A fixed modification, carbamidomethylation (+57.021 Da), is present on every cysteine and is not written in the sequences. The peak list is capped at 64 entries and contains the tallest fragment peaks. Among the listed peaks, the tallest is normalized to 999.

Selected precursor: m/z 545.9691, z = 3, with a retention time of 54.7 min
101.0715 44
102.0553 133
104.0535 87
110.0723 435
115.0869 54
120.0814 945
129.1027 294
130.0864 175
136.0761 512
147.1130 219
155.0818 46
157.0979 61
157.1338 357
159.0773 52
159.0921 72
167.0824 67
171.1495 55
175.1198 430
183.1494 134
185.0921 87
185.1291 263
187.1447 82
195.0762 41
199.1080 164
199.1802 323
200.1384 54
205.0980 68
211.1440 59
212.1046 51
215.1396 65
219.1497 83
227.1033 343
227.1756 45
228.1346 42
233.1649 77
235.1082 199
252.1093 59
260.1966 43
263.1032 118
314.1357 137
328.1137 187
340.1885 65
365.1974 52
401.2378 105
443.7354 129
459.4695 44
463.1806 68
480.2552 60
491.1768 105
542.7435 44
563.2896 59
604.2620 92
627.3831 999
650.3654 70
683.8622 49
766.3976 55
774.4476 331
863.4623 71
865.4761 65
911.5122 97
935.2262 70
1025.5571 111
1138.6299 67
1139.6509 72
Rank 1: IASPELNHFPLLER
Confidence in the match: secure
Alternative assignments: nothing close
Mass error: +4.5 ppm; Matched intensity: 61%; Cleavages seen: 7 of 13; Protein match: AFP-like domain-containing protein (HMPREF9195_00789, A0AA87TF72); Residues: 128-141; Order not shown by the fragments: I1-A2, S3-E5, P10-E13
Peak annotations: E immonium at 102.0553, H immonium at 110.0723, F immonium at 120.0814, internal SP-CO at 157.0979, a2 at 157.1338, internal AS at 159.0773, internal SP-H2O at 167.0824, y1 at 175.1198, internal PL-CO at 183.1494, internal SP at 185.0921, b2 at 185.1291, internal PE-CO at 199.1080, internal LL-CO at 199.1802, internal LN-CO at 200.1384, internal PL at 211.1440, internal PE at 227.1033, internal LL at 227.1756, internal LN at 228.1346, internal NH at 252.1093, internal SPE at 314.1357, internal PEL at 340.1885, y5 at 627.3831, y6 at 774.4476, y7 at 911.5122, y8 at 1025.5571, y9 at 1138.6299

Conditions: Cleavage enzyme: trypsin. The peptides were measured on Q Exactive.